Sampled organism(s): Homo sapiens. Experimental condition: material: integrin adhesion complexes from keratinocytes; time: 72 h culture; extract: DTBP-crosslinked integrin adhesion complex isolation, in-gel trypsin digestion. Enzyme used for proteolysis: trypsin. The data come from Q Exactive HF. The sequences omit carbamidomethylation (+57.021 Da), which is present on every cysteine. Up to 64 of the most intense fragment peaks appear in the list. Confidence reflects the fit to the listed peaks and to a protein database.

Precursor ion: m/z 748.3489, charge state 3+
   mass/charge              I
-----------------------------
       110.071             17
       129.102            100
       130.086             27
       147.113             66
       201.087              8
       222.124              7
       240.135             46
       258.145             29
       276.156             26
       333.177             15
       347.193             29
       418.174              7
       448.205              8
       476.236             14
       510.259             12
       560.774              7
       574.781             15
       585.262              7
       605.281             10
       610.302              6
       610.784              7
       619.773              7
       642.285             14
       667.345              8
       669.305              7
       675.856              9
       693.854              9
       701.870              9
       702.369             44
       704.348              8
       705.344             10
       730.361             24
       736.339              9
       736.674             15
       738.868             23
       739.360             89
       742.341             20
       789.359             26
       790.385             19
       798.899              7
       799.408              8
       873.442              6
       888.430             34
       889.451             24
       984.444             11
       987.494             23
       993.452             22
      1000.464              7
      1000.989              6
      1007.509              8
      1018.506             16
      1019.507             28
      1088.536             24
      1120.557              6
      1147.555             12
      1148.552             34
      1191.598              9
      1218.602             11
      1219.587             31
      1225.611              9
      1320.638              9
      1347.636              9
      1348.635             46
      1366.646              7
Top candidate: EKCNDGKWHTVVFGHDGEK, probability 99%
Molecular formula: C97H143N29O31S
Calculated monoisotopic mass: 2242.0226 Da
Mass error: +1.0 ppm
Share of listed intensity explained: 47%
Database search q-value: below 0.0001
Taxon: Homo sapiens
Measured neutral mass: 2242.025 Da
Fragment ions: 110.071 [immonium H], 129.102 [y1-H2O+], 130.086 [y1-NH3+], 147.113 [y1+], 240.135 [b2-H2O+], 258.145 [b2+], 276.156 [y2+], 333.177 [y3+], 418.174 [b3+], 448.205 [y4+], 585.262 [y5+], 619.773 [b10-H2O++], 642.285 [y6+], 669.305 [b11-H2O++], 742.341 [prec-H2O+++], 789.359 [y7+], 790.385 [y14-NH3++], 798.899 [y14++], 888.430 [y8+], 984.444 [b17++], 987.494 [y9+], 993.452 [y17++], 1088.536 [y10+], 1225.611 [y11+]